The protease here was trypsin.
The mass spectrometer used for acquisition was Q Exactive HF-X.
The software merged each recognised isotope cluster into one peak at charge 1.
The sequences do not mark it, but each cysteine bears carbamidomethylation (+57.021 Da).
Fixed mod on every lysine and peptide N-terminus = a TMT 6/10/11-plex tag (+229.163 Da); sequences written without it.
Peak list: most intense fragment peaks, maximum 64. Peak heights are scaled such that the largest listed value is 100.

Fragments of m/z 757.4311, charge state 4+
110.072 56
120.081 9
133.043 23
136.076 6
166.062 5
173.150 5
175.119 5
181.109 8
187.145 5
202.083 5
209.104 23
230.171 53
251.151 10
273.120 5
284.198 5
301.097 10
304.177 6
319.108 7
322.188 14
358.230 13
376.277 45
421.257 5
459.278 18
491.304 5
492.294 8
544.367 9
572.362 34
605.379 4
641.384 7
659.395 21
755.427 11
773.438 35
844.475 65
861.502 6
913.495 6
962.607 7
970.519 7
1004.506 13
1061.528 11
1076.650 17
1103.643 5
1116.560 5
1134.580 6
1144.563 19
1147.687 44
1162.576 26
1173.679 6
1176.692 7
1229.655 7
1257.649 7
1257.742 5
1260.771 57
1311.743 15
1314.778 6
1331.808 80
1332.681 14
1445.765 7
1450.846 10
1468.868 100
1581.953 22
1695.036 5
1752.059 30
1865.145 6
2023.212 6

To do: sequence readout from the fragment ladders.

Charge 4+ and m/z 757.4311 put the neutral mass of the precursor at 3025.695 Da.

From a start of water plus a proton (19.018), the y ions read from the C-terminal end:
y1 376.277: +357.259 = K(+229.16)
y2 491.304: +115.027 = D
y4 962.607: +471.303 = possibly K(+229.16) + N
y5 1076.650: +114.043 = N
y6 1147.687: +71.037 = A
y7 1260.771: +113.084 = L/I
y8 1331.808: +71.037 = A
y9 1468.868: +137.060 = H
y10 1581.953: +113.085 = L/I
y11 1695.036: +113.083 = L/I
y12 1752.059: +57.023 = G
y13 1865.145: +113.086 = L/I
y15 2023.212: +158.067 = possibly A + S, or G + T
Gap from the last y ion to MH+: 1003.49 = an unassigned stretch

b-ion series, N-terminus onward, starting at 1.007 (a proton):
b1 358.230: +357.223 = Q with the terminal +229.16
b2 459.278: +101.048 = T
b3 572.362: +113.084 = L/I
b4 659.395: +87.033 = S
b5 773.438: +114.043 = N
b6 844.475: +71.037 = A
b7 1004.506: +160.031 = C(+57.02)
b8 1061.528: +57.022 = G
b9 1162.576: +101.048 = T
b11 1332.681: +170.105 = possibly A + V, or G + L/I
b12 1445.765: +113.084 = L/I

So far the sequence reads QTLSNACGTLGLLHALAN{471.303}DK, with masses in place of the unread parts. I and L are not distinguished.

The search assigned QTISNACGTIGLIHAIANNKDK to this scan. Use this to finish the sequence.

471.303 Da is NK(tmt), whose residues add up to 471.301.
Calculated mass 3025.695 Da; observed 3025.695 Da.

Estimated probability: 99%
Annotated peaks:
110.072	immonium H
133.043	immonium C(cam)
181.109	internal HA-CO
202.083	internal SN
209.104	internal HA
230.171	tag ion
251.151	internal IH
273.120	internal SNA
284.198	internal IGL
301.097	internal CGT-H2O
319.108	internal CGT
322.188	internal IHA
358.230	b1
376.277	y1
421.257	internal GLIH
459.278	b2
491.304	y2
544.367	a3
572.362	b3
641.384	b4-H2O
659.395	b4
755.427	b5-H2O
773.438	b5
844.475	b6
962.607	y4
1004.506	b7
1061.528	b8
1076.650	y5
1134.580	a9
1144.563	b9-H2O
1147.687	y6
1162.576	b9
1257.649	b10-H2O
1260.771	y7
1314.778	y8-NH3
1331.808	y8
1332.681	b11
1445.765	b12
1450.846	y9-H2O
1468.868	y9
1581.953	y10
1695.036	y11
1752.059	y12
1865.145	y13
2023.212	y15